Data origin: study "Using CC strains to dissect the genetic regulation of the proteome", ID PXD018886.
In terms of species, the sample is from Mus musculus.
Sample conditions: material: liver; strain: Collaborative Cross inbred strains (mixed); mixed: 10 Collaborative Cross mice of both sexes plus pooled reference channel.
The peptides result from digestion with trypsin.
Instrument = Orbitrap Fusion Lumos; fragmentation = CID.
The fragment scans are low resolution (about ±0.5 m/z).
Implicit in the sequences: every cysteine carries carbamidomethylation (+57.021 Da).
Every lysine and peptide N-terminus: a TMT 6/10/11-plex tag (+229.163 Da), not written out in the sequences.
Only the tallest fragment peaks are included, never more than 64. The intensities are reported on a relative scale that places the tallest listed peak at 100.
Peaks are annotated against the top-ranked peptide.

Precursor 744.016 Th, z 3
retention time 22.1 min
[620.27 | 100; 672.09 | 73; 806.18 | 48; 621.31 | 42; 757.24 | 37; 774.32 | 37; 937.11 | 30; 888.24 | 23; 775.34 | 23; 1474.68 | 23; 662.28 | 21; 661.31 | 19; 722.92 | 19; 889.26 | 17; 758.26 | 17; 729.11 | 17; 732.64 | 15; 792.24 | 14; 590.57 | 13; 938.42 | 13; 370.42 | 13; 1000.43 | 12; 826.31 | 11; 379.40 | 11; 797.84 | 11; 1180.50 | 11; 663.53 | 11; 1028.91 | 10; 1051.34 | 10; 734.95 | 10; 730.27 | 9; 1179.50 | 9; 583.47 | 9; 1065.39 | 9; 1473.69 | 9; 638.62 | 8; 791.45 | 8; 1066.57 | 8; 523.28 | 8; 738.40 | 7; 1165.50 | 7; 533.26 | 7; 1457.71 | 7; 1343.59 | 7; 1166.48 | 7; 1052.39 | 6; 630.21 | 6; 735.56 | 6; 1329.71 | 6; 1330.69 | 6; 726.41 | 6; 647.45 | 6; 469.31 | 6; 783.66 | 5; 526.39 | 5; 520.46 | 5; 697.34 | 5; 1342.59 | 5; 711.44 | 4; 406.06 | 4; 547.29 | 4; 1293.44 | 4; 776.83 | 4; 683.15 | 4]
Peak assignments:
y4	523.28
y5	620.27
y6	757.24
y6++	379.40
y7	888.24
y8	1051.34
y8++	526.39
y9	1165.50
y9++	583.47
y10	1293.44
y10++	647.45
y11++	729.11
b3	533.26
b4	661.31
b5	774.32
b7	1065.39
b8	1179.50
b8++	590.57
b9	1342.59
b9++	672.09
b10	1473.69
b11++	806.18
b14++	1000.43
b15++	1028.91
y5 iso1	621.31
y6 iso1	758.26
b5 iso1	775.34
y8 iso1	1052.39
y9 iso1	1166.48
Call: DGMQLYQNYMHPYQGR
Est. probability: 0.99
Could also be: -
Modifications: only the fixed ones
Monoisotopic mass: 2229.0298 Da
Intensity explained: 63%
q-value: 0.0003
Protein match: Growth factor receptor-bound protein 14 (Grb14, Q9JLM9)
Location: 340-355
Species: Mus musculus
Precursor neutral mass: 2229.026 Da